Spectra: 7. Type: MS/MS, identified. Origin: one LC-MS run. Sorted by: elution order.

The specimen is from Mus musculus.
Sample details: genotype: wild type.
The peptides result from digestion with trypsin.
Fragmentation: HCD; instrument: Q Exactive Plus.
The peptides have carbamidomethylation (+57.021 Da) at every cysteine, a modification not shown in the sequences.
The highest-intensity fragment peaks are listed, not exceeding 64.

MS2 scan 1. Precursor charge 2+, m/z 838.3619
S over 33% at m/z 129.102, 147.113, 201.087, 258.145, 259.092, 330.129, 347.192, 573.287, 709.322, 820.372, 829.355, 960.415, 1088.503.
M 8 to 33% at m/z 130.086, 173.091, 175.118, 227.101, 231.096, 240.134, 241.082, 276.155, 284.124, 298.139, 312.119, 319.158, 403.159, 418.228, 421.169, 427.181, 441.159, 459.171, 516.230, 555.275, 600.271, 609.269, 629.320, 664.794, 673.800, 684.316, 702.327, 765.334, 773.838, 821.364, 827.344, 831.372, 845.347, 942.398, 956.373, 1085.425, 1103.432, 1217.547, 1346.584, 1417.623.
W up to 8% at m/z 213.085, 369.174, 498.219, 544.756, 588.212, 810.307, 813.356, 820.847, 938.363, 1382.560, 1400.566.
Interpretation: EEAEEKEEEPEAEK
Estimated probability: 0.99
Theoretical neutral mass: 1674.7108 Da
Cleavages seen: 12 of 13
Protein's organism: Mus musculus
Explained peaks: {"y1-H2O": 129.102, "y1-NH3": 130.086, "y1": 147.113, "int EA-CO": 173.091, "int EA": 201.087, "int EP": 227.101, "a2": 231.096, "b2-H2O": 241.082, "y2-H2O": 258.145, "b2": 259.092, "y2": 276.155, "int PEA": 298.139, "b3-H2O": 312.119, "b3": 330.129, "y3": 347.192, "int EPEA": 427.181, "b4-H2O": 441.159, "b4": 459.171, "int EEKE": 516.230, "y9++": 544.756, "y5-H2O": 555.275, "y5": 573.287, "b5": 588.212, "y10-H2O++": 600.271, "y10++": 609.269, "y11-H2O++": 664.794, "y11++": 673.800, "y6-H2O": 684.316, "y6": 702.327, "y12++": 709.322, "y13-NH3++": 765.334, "y13++": 773.838, "y7-H2O": 813.356, "b7-H2O": 827.344, "parent-H2O++": 829.355, "y7": 831.372, "b7": 845.347, "y8-H2O": 942.398, "b8-H2O": 956.373, "y8": 960.415, "b9-H2O": 1085.425, "y9": 1088.503, "b9": 1103.432, "y10": 1217.547, "y11": 1346.584, "b12-H2O": 1382.560, "b12": 1400.566, "y12": 1417.623}

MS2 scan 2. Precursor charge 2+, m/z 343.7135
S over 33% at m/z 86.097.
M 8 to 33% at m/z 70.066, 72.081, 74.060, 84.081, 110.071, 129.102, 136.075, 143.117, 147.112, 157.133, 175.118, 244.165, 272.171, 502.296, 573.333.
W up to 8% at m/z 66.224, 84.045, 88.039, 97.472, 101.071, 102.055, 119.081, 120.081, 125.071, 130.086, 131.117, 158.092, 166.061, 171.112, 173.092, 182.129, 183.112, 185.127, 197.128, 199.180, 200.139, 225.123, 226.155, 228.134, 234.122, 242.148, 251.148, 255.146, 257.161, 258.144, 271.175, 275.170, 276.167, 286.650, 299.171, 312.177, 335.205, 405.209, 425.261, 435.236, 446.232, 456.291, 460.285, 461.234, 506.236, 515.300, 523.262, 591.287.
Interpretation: LAGGLQK
Estimated probability: 0.99
Theoretical neutral mass: 685.4123 Da
Cleavages seen: 6 of 6
Protein's organism: Mus musculus
Explained peaks: {"imm. Q-NH3": 84.045, "imm. K-NH3": 84.081, "imm. L/I": 86.097, "imm. Q": 101.071, "y1-H2O": 129.102, "y1-NH3": 130.086, "y1": 147.112, "a2": 157.133, "b2": 185.127, "int GGL": 228.134, "b3": 242.148, "y2-H2O": 257.161, "y2-NH3": 258.144, "a4": 271.175, "y2": 275.170, "b4": 299.171, "y5": 502.296, "y6": 573.333}

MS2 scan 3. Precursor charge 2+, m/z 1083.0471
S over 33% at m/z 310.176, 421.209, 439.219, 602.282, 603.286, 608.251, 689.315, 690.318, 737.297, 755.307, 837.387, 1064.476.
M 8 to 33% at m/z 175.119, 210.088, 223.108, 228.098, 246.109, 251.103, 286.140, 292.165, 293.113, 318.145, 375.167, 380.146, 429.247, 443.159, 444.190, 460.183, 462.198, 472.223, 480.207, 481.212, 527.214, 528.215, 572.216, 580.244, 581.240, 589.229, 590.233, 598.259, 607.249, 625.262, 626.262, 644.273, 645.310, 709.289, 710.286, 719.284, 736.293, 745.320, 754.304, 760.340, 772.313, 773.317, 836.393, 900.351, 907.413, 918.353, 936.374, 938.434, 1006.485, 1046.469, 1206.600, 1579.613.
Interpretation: TLDPLYQQSLVFDESPQGK
Estimated probability: 0.90
Theoretical neutral mass: 2164.0688 Da
Cleavages seen: 6 of 18
Protein's organism: Mus musculus
Explained peaks: {"y4": 429.247, "y6": 645.310, "y7": 760.340, "y8": 907.413, "y9": 1006.485, "y11": 1206.600}

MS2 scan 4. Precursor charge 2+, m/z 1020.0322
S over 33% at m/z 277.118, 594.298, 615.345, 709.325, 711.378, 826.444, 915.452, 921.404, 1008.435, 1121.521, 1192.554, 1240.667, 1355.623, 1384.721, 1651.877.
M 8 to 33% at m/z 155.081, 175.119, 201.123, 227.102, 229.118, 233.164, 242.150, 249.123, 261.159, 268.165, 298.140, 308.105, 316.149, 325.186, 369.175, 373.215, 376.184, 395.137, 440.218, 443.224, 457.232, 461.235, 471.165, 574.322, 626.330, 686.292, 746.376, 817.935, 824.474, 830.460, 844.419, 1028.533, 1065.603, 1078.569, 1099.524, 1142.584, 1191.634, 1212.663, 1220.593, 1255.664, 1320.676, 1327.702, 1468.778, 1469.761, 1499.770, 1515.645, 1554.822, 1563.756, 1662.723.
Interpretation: IDSAPGLGDFLQLHIEQGK isolated at M+1
Estimated probability: 0.90
Theoretical neutral mass: 2037.0531 Da
Cleavages seen: 12 of 18
Explained peaks: {"a2": 201.123, "b2": 229.118, "int PGL": 268.165, "b3-H2O": 298.140, "b3": 316.149, "int PGLG": 325.186, "b4-H2O": 369.175, "int DFL": 376.184, "y4-H2O": 443.224, "y4": 461.235, "y5": 574.322, "b8": 711.378, "y15-NH3++": 817.935, "y7": 824.474, "y15++": 826.444, "y9": 1065.603, "y10": 1212.663, "b13": 1327.702, "y12": 1384.721, "y14": 1554.822, "y15": 1651.877}

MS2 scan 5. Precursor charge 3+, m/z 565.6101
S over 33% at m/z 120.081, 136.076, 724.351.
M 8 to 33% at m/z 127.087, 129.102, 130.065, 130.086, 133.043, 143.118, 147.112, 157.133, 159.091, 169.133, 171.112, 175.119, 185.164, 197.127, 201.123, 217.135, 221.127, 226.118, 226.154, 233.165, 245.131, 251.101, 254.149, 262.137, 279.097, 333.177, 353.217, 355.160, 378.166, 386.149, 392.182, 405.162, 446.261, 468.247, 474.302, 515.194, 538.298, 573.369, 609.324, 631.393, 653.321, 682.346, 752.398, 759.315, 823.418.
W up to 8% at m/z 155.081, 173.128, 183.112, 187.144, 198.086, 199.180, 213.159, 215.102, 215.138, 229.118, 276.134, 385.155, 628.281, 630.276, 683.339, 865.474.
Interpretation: LMCPQEIVDYIADK
Estimated probability: 0.99
Theoretical neutral mass: 1693.8055 Da
Cleavages seen: 11 of 13
Protein's organism: Mus musculus
Explained peaks: {"y1-H2O": 129.102, "y1-NH3": 130.086, "imm. C(cam)": 133.043, "imm. Y": 136.076, "y1": 147.112, "a2": 217.135, "b2": 245.131, "y2": 262.137, "y3": 333.177, "int PQE": 355.160, "int VDY": 378.166, "int CPQ": 386.149, "int DYI": 392.182, "b3": 405.162, "y4": 446.261, "int PQEI": 468.247, "int CPQE": 515.194, "y5": 609.324, "b5": 630.276, "y6": 724.351, "b6": 759.315, "y7": 823.418}

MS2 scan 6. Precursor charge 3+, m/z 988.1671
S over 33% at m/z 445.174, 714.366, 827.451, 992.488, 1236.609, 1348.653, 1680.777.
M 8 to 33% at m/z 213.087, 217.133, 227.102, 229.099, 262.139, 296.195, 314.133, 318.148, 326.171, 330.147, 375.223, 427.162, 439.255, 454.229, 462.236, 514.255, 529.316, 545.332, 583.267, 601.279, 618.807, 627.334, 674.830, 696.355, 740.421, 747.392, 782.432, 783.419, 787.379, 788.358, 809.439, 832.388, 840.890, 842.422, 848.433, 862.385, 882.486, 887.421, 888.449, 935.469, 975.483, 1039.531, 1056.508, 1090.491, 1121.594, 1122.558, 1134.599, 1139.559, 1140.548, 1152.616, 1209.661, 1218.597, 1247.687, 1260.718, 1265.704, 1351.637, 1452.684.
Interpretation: SPDTSLLLPDLLPM(ox)TDPFGSTSDAVIDK isolated at M+1
Estimated probability: 0.90
Theoretical neutral mass: 2960.4576 Da
Cleavages seen: 17 of 27
Explained peaks: {"int PD": 213.087, "y2": 262.139, "int PDT": 314.133, "int LPD": 326.171, "y3": 375.223, "int LLPD": 439.255, "y5": 545.332, "b6-H2O": 583.267, "b6": 601.279, "y12++": 618.807, "int PDTSLL": 627.334, "b7-H2O": 696.355, "b7": 714.366, "y7": 747.392, "b8-H2O": 809.439, "b8": 827.451, "y8": 848.433, "y9": 935.469, "y10": 992.488, "b10": 1039.531, "b11-H2O": 1134.599, "y11": 1139.559, "b11": 1152.616, "y12-H2O": 1218.597, "y12": 1236.609, "b12-H2O": 1247.687, "b12": 1265.704, "y13": 1351.637, "y14": 1452.684}

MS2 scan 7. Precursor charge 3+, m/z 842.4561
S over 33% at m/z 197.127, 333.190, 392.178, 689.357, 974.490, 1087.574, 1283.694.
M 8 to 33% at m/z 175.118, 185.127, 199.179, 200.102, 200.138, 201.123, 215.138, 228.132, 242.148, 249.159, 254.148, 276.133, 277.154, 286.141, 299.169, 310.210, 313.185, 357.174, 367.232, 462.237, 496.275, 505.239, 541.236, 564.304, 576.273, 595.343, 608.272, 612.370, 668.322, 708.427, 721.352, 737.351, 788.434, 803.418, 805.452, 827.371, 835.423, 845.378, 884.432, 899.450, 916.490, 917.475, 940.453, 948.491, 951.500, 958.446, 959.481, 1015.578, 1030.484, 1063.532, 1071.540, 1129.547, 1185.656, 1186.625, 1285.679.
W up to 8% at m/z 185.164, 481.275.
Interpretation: LYDLYSFQVIPVIGEVIAGDWK
Estimated probability: 0.90
Theoretical neutral mass: 2524.3254 Da
Cleavages seen: 15 of 21
Protein's organism: Mus musculus
Explained peaks: {"int IA": 185.127, "int PV": 197.127, "int QV-CO": 200.138, "int QV": 228.132, "int IAG": 242.148, "a2": 249.159, "int FQ": 276.133, "b2": 277.154, "int GEV": 286.141, "int VIP": 310.210, "y2": 333.190, "int IAGD": 357.174, "int PVIG": 367.232, "b3": 392.178, "int PVIGE": 496.275, "y4": 505.239, "y5": 576.273, "int PVIGEV": 595.343, "b5": 668.322, "y6": 689.357, "b6-H2O": 737.351, "y7": 788.434, "b7-H2O": 884.432, "y8-H2O": 899.450, "y8": 917.475, "y9": 974.490, "b8": 1030.484, "y10": 1087.574, "b9": 1129.547, "y11": 1186.625, "y12": 1283.694}